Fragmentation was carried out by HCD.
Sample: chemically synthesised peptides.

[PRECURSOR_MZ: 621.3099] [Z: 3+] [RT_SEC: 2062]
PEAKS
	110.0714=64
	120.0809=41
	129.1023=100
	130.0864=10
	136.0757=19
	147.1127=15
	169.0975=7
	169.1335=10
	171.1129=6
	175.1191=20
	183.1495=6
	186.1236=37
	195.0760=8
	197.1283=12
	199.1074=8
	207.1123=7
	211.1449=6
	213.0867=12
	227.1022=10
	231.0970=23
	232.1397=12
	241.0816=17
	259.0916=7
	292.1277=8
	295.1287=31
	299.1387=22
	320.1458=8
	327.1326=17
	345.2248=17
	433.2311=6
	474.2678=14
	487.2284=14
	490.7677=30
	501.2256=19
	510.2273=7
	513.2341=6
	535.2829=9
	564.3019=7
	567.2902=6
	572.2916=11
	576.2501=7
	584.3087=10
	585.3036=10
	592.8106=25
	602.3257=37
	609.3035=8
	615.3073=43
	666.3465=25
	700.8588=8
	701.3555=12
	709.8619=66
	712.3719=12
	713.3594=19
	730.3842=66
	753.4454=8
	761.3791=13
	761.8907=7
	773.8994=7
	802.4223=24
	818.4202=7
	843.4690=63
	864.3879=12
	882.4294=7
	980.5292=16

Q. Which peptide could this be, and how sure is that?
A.
#1 EEGKSFGFHLQQELGR - 0.99

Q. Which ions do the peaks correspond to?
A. [(175.12, "y1 +R"), (232.14, "y2 +G"), (345.22, "y3 +L"), (474.27, "y4 +E"), (602.33, "y5 +Q"), (730.38, "y6 +Q"), (843.47, "y7 +L"), (980.53, "y8 +H"), (490.77, "y8(2+)"), (564.30, "y9(2+) +F"), (592.81, "y10(2+) +G"), (666.35, "y11(2+) +F"), (709.86, "y12(2+) +S"), (802.42, "y14(2+) +GK"), (535.28, "y14(3+)"), (259.09, "b2 +EE"), (510.23, "b9(2+)"), (585.30, "y5-NH3"), (712.37, "y6-H2O"), (713.36, "y6-NH3"), (700.86, "y12-H2O(2+)"), (701.36, "y12-NH3(2+)"), (241.08, "b2-H2O"), (513.23, "b5-H2O"), (864.39, "b8-H2O"), (501.23, "b9-H2O(2+)"), (231.10, "a2"), (615.31, "precursor-H2O(3+)"), (171.11, "int(LG)"), (186.12, "int(GK)"), (292.13, "int(SFG)"), (110.07, "imm(H)"), (120.08, "imm(F)")]